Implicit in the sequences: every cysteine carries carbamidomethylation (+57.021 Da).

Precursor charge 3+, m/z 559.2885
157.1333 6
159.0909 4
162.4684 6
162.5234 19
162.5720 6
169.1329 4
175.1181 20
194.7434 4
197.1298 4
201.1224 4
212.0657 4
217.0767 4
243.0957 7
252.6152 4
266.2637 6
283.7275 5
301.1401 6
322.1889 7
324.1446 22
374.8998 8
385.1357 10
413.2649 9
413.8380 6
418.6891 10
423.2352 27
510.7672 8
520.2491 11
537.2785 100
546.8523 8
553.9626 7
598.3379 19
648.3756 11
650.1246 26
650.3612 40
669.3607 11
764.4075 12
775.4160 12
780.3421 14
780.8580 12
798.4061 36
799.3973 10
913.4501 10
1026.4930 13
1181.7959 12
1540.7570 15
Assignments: y1 +R = 175.1181; y2 +F = 322.1889; y3 +T = 423.2352; y4 +N = 537.2785; y5 +L = 650.3612; y6 +N = 764.4075; b5 = 598.3379; b6 +A = 669.3607; b7 +E = 798.4061; b9 +NN = 1026.4930; y4-NH3 = 520.2491; a2 = 157.1333
Leading candidate: ALRQEAENNLNTFR
Probability: 0.99
Elemental formula: C70H114N24O24 | Theoretical neutral mass: 1674.8438 Da | Precursor mass error: -0.1 ppm | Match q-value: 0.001 | Cleavage: one end was not made by the enzyme

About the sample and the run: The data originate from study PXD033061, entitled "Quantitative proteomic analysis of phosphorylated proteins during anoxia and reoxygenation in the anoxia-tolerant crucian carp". Sampled organism(s): Carassius carassius. Conditions of this sample: material: brain; extract: phosphopeptides (TiO2 enrichment). The peptides result from digestion with trypsin. Analysis was carried out on Q Exactive.